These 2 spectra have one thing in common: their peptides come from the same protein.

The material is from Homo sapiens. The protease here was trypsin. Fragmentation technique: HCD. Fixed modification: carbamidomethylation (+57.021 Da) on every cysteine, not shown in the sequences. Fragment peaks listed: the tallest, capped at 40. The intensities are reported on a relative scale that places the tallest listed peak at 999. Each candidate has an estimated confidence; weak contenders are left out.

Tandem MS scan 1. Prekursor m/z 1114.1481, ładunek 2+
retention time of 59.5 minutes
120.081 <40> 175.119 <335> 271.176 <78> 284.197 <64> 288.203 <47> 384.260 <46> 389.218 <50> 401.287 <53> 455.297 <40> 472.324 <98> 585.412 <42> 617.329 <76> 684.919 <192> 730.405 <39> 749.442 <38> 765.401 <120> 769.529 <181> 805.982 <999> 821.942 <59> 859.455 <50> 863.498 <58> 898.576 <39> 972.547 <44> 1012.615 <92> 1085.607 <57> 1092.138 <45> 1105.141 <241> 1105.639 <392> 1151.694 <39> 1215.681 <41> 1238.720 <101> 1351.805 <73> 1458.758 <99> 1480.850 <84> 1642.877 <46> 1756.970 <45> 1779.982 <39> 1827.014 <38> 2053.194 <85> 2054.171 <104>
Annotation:
175.119	y1 +R
288.203	y2 +L
401.287	y3 +L
472.324	y4 +A
585.412	y5 +I
769.529	y7 +AL
898.576	y8 +E
1012.615	y9 +N
684.919	y12++ +LSR
749.442	y13++ +E
805.982	y14++ +I
863.498	y15++ +D
284.197	b3 +IGL
617.329	b6 +FAD
859.455	b8 +IE
972.547	b9 +L
1215.681	b11 +SR
1458.758	b13 +NE
765.401	b14++ +A
1642.877	b15 +L
821.942	b15++
1827.014	b17 +IA
271.176	y2-NH3
384.260	y3-NH3
455.297	y4-NH3
1151.694	y10-NH3
1238.720	y11-NH3
1351.805	y12-NH3
1480.850	y13-NH3
1779.982	y16-NH3
1105.141	parent-H2O++
1105.639	parent-NH3++
389.218	int GLFA
120.081	Imm-F
Best hit: IGLFADIELSRNEALIALLR
Certainty: very strong
Other candidates: none found

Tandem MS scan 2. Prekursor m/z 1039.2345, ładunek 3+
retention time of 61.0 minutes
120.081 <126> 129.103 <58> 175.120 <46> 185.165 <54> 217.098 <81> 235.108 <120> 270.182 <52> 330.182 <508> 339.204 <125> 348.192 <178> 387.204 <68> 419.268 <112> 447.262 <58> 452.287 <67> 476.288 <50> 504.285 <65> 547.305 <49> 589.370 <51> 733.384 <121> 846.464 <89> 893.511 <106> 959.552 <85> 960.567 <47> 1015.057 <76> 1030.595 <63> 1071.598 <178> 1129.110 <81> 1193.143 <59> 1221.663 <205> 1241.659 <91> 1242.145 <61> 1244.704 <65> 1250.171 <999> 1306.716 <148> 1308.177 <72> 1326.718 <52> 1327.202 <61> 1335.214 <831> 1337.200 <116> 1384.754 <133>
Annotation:
175.120	y1 +R
547.305	y4 +QLM
733.384	y5 +W
846.464	y6 +I
959.552	y7 +L
1030.595	y8 +A
1244.704	y10 +TL
893.511	y15++
1015.057	y17++ +NE
1071.598	y18++ +L
1129.110	y19++ +D
1193.143	y20++ +Q
1221.663	y21++ +G
1250.171	y22++ +G
1306.716	y23++ +I
1335.214	y24++ +G
1384.754	y25++ +V
235.108	b2 +FS
348.192	b3 +L
447.262	b4 +V
504.285	b5 +G
1241.659	y22-NH3++
1326.718	y24-NH3++
217.098	b2-H2O
330.182	b3-H2O
419.268	a4
476.288	a5
270.182	int LVG
120.081	Imm-F
Best hit: FSLVGIGGQDLNEGNRTLTLALIWQLMR
Certainty: very strong
Other candidates: none found

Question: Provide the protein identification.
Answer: Plastin-2 (LCP1, P13796).

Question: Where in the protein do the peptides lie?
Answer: IGLFADIELSRNEALIALLR (234-253), FSLVGIGGQDLNEGNRTLTLALIWQLMR (473-500).

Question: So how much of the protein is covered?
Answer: 48 of 627 residues (8%).